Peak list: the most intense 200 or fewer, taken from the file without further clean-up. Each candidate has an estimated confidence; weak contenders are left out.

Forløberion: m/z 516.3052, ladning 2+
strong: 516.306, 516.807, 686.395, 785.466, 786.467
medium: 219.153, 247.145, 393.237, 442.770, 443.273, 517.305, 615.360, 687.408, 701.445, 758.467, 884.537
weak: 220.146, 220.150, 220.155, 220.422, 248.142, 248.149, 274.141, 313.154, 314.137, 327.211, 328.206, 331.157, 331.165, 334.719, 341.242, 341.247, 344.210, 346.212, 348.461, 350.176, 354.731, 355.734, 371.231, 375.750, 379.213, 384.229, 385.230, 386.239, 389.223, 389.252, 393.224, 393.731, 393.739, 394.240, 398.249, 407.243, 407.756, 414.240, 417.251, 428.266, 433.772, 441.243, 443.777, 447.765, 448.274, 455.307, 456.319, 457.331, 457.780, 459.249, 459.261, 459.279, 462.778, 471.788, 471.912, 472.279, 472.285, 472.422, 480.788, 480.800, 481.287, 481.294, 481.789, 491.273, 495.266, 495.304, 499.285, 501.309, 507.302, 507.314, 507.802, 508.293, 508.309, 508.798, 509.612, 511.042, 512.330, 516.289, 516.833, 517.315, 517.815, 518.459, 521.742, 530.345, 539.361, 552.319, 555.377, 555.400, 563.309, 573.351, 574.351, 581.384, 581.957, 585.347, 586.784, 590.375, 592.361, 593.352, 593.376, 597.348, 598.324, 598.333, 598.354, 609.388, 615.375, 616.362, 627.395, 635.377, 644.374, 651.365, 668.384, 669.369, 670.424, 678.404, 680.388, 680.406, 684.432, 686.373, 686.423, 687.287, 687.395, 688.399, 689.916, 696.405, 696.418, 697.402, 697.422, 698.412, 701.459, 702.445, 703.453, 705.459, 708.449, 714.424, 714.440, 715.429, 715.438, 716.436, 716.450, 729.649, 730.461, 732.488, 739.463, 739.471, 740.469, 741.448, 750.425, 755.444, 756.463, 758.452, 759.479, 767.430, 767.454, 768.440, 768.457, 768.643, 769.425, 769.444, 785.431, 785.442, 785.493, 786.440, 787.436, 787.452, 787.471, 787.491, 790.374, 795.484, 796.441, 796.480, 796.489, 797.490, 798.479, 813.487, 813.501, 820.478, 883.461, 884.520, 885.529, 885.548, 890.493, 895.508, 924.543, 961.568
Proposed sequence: FVVARKGPSA - 0.99
Monoisotopic mass: 1030.5924 Da | Precursor error: +3.4 ppm | Share of listed intensity explained: 74% | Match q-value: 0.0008 | Protein: Indolethylamine N-methyltransferase (Inmt, P40936) | Protein positions: 255-264 | Species: Mus musculus | Observed mass: 1030.596 Da | Order taken from the database: none
Assigned peaks:
| m/z | ion |
|---|---|
| 219.153 | a2 |
| 220.155 | a2 13C |
| 247.145 | b2 |
| 248.149 | b2 13C |
| 274.141 | y3 |
| 313.154 | y4-H2O |
| 328.206 | b3-H2O |
| 331.165 | y4 |
| 346.212 | b3 |
| 371.231 | b7-NH3^2 |
| 384.229 | y8-H2O^2 |
| 393.237 | y8^2 |
| 393.739 | y8^2 13C |
| 394.240 | y8^2 13C2 |
| 417.251 | b4 |
| 428.266 | b8^2 |
| 433.772 | y9-H2O^2 |
| 441.243 | y5-H2O |
| 442.770 | y9^2 |
| 443.273 | y9^2 13C |
| 443.777 | y9^2 13C2 |
| 459.261 | y5 |
| 462.778 | b9-H2O^2 |
| 471.788 | b9^2 |
| 507.302 | precursor-H2O^2 |
| 507.802 | precursor-H2O^2 13C |
| 516.306 | precursor^2 |
| 516.807 | precursor^2 13C |
| 517.305 | precursor^2 13C2 |
| 573.351 | b5 |
| 574.351 | b5 13C |
| 597.348 | y6-H2O |
| 598.324 | y6-NH3 |
| 598.354 | y6-H2O 13C |
| 615.360 | y6 |
| 616.362 | y6 13C |
| 668.384 | y7-H2O |
| 669.369 | y7-NH3 |
| 684.432 | b6-NH3 |
| 686.395 | y7 |
| 687.395 | y7 13C |
| 688.399 | y7 13C2 |
| 701.445 | b6 |
| 702.445 | b6 13C |
| 741.448 | b7-NH3 |
| 758.467 | b7 |
| 767.454 | y8-H2O |
| 768.440 | y8-NH3 |
| 768.457 | y8-H2O 13C |
| 785.466 | y8 |
| 786.467 | y8 13C |
| 787.471 | y8 13C2 |
| 884.537 | y9 |
| 885.548 | y9 13C |
| 924.543 | b9-H2O |

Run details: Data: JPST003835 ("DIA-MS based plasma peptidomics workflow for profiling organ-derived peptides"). The sample under study is from Mus musculus. The sample: material: liver; extract: endogenous peptide extract. The peptides went into the measurement without being digested by a protease. Analysis was carried out on timsTOF HT.